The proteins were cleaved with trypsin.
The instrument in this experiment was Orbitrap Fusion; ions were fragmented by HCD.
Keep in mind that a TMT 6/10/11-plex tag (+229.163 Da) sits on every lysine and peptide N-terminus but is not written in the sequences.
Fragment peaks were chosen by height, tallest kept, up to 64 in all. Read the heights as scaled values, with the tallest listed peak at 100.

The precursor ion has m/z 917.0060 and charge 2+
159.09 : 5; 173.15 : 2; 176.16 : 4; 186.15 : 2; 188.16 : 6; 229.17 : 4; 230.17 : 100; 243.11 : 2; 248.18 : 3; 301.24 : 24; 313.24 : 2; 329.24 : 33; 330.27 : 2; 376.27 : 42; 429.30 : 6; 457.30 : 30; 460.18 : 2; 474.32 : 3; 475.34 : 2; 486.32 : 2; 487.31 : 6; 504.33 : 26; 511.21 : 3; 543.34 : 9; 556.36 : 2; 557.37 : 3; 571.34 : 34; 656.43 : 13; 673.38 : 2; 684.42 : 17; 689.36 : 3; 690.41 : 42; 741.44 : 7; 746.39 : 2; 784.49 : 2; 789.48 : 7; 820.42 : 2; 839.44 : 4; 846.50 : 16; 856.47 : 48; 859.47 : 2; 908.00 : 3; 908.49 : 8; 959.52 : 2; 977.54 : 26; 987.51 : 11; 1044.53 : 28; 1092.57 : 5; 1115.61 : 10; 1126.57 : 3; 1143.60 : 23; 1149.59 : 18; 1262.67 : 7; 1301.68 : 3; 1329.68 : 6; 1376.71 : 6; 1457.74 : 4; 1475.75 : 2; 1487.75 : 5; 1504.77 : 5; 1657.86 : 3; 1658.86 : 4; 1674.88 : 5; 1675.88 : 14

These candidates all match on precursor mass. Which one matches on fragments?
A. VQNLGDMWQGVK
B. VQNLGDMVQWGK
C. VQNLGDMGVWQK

Answer: C (VQNLGDMGVWQK).

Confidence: high
Interpreted peaks: 376.27 is y1 +K, 504.33 is y2 +Q, 690.41 is y3 +W, 789.48 is y4 +V, 846.50 is y5 +G, 977.54 is y6 +M, 1092.57 is y7 +D, 1149.59 is y8 +G, 1262.67 is y9 +L, 1376.71 is y10 +N, 1504.77 is y11 +Q, 329.24 is b1 +V, 457.30 is b2 +Q, 571.34 is b3 +N, 684.42 is b4 +L, 741.44 is b5 +G, 856.47 is b6 +D, 987.51 is b7 +M, 1044.53 is b8 +G, 1143.60 is b9 +V, 1329.68 is b10 +W, 1457.74 is b11 +Q, 486.32 is y2-H2O, 487.31 is y2-NH3, 673.38 is y3-NH3, 1487.75 is y11-NH3, 839.44 is b6-NH3, 1126.57 is b9-NH3, 301.24 is a1, 429.30 is a2, 543.34 is a3, 656.43 is a4, 959.52 is a7, 1115.61 is a9, 1301.68 is a10, 908.00 is precursor-H2O²⁺, 908.49 is precursor-NH3²⁺, 243.11 is internal-QN, 159.09 is immonium W, 230.17 is cleaved tag